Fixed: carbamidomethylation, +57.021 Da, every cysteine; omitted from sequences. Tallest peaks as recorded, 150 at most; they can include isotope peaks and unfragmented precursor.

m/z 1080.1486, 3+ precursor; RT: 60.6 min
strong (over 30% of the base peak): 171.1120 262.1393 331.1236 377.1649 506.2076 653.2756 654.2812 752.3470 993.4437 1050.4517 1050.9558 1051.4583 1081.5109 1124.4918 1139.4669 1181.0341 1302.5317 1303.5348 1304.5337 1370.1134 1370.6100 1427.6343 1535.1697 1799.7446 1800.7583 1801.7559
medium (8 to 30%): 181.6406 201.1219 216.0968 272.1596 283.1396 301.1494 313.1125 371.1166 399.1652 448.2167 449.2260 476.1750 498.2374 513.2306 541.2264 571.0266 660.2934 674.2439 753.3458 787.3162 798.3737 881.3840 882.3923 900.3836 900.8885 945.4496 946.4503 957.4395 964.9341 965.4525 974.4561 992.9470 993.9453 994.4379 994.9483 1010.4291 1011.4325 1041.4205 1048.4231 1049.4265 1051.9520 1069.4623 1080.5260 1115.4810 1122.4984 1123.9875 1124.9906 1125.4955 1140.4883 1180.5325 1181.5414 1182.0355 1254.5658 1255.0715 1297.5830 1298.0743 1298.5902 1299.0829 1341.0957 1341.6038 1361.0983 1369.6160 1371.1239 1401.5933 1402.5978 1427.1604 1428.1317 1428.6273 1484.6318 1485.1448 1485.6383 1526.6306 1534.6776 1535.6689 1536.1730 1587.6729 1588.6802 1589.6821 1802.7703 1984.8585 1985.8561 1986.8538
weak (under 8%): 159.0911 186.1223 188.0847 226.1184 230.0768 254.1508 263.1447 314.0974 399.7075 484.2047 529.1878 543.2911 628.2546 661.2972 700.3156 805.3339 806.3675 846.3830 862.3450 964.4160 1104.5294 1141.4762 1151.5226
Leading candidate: AVTNDGSSFLFN[+0.9840]GKPDWVYEEEVFEDDK [98%]
Monoisotopic mass: 3237.4302 Da | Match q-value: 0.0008 | Protein: Dipeptidyl aminopeptidase B (DAP2, P18962) | Measured neutral mass: 3237.424 Da
Peak annotations: 1302.5317 is y10, 653.2756 is y5, 1800.7583 is y14 isotope, 1303.5348 is y10 isotope, 1050.9558 is y17++ isotope, 1799.7446 is y14, 1124.4918 is y18++ isotope, 171.1120 is b2, 1050.4517 is y17++, 1139.4669 is y9, 1370.1134 is y23++ isotope, 1051.4583 is y17++ 2nd isotope, 331.1236 is int(TND), 377.1649 is y3, 1535.1697 is y26++ isotope, 262.1393 is y2, 1370.6100 is y23++ 2nd isotope, 506.2076 is y4, 1801.7559 is y14 2nd isotope, 1181.0341 is y19++ isotope, 752.3470 is y6, 1304.5337 is y10 2nd isotope, 654.2812 is y5 isotope, 1123.9875 is y18++, 1124.9906 is y18++ 2nd isotope, 1254.5658 is b12, 1588.6802 is y12 isotope, 1010.4291 is y8, 1298.0743 is y21++ isotope, 448.2167 is int(FN[+0.9840]GK), 1535.6689 is y26++ 2nd isotope, 1181.5414 is y19++ 2nd isotope, 1536.1730 is y26++ 3rd isotope, 1401.5933 is y11, 272.1596 is b3, 1402.5978 is y11 isotope, 1180.5325 is y19++, 992.9470 is y16++, 881.3840 is y7, 1985.8561 is y16 isotope, 1051.9520 is y17++ 3rd isotope, 301.1494 is int(N[+0.9840]GK), 1587.6729 is y12, 1802.7703 is y14 3rd isotope, 1589.6821 is y12 2nd isotope, 1011.4325 is y8 isotope, 753.3458 is y6 isotope, 1341.6038 is y22++ isotope, 216.0968 is int(TN), 1182.0355 is y19++ 3rd isotope, 1534.6776 is y26++, 399.1652 is int(PDW), 1984.8585 is y16, 541.2264 is b6-NH3, 1369.6160 is y23++, 1986.8538 is y16 2nd isotope, 1115.4810 is y18-NH3++, 900.3836 is y14++, 882.3923 is y7 isotope, 1125.4955 is y18++ 3rd isotope, 1297.5830 is y21++, 1361.0983 is y23-NH3++, 313.1125 is int(TND-H2O), 201.1219 is int(VT), 1341.0957 is y22++, 900.8885 is y14++ isotope, 974.4561 is b10-H2O, 1122.4984 is b11-NH3, 862.3450 is b9-NH3, 230.0768 is int(ND), 484.2047 is b5-NH3, 661.2972 is int(PDWVY), 964.4160 is y15++, 628.2546 is b7-NH3, 263.1447 is y2 isotope, 254.1508 is b3-H2O, 186.1223 is int(GK), 159.0911 is imm(W)

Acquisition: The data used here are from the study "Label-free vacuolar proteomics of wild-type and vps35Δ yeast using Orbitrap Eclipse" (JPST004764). This sample is of Saccharomyces cerevisiae origin. Protease for the digest: trypsin. Instrument used: Orbitrap Eclipse. Fragmentation used: HCD.